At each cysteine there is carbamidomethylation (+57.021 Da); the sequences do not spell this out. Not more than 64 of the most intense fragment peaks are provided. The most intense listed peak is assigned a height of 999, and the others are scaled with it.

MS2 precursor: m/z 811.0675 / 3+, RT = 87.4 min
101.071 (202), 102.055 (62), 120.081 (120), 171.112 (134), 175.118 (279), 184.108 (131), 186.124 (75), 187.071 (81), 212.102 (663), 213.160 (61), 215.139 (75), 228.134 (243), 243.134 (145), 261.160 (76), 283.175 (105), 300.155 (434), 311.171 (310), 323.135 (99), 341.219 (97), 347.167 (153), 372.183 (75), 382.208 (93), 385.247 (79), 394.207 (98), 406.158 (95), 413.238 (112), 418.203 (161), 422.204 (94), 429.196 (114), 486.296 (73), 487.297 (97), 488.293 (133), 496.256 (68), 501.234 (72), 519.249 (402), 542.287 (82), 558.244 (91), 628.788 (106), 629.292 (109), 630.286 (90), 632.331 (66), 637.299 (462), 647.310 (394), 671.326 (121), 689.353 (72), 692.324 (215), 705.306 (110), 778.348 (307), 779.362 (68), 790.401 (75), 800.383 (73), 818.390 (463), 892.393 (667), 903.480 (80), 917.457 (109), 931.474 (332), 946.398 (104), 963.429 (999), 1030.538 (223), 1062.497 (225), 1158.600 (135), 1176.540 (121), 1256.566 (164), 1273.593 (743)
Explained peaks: [(175.12, "y1"), (347.17, "y3"), (418.20, "y4"), (519.25, "y5"), (647.31, "y6"), (778.35, "y7"), (892.39, "y8"), (963.43, "y9"), (1062.50, "y10"), (1176.54, "y11"), (1273.59, "y12"), (637.30, "y12(2+)"), (171.11, "b2"), (300.16, "b3"), (413.24, "b4"), (671.33, "b6"), (818.39, "b7"), (931.47, "b8"), (1030.54, "b9"), (1158.60, "b10"), (629.29, "y6-18"), (630.29, "y6-17"), (946.40, "y9-17"), (1256.57, "y12-17"), (628.79, "y12-17(2+)"), (692.32, "y13-18(2+)"), (800.38, "b7-18"), (385.25, "a4"), (790.40, "a7"), (903.48, "a8"), (184.11, "internal PN-28"), (187.07, "internal GE"), (212.10, "internal PN"), (213.16, "internal IV"), (215.14, "internal EI-28"), (228.13, "internal VQ"), (243.13, "internal EI"), (261.16, "internal FI"), (311.17, "internal PNV"), (341.22, "internal IVQ"), (382.21, "internal PNVA"), (406.16, "internal EEF"), (429.20, "internal GEIE"), (101.07, "immonium Q"), (102.06, "immonium E"), (120.08, "immonium F")]
Best candidate: LGEIEEFIVQPNVANMQTAGDR 0.99
PTMs: none
Precursor error: -1.7 ppm
Bonds covered: 18 of 21
Measured neutral mass: 2430.181 Da
Order taken from the database: L1-G2, G20-D21

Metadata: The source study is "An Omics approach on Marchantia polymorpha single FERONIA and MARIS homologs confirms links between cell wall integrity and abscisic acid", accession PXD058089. The biological source of the sample is Marchantia polymorpha. Conditions of this sample: run type: fraction series; material: thallus with rhizoids; pooled conditions: Tak-1, Tak-2, Mpfer-1, Mpmri-1; extract: strong cation exchange fractionation; fraction: SCX fraction 5. Digest: trypsin. Fragmentation: HCD; instrument: Q Exactive Plus.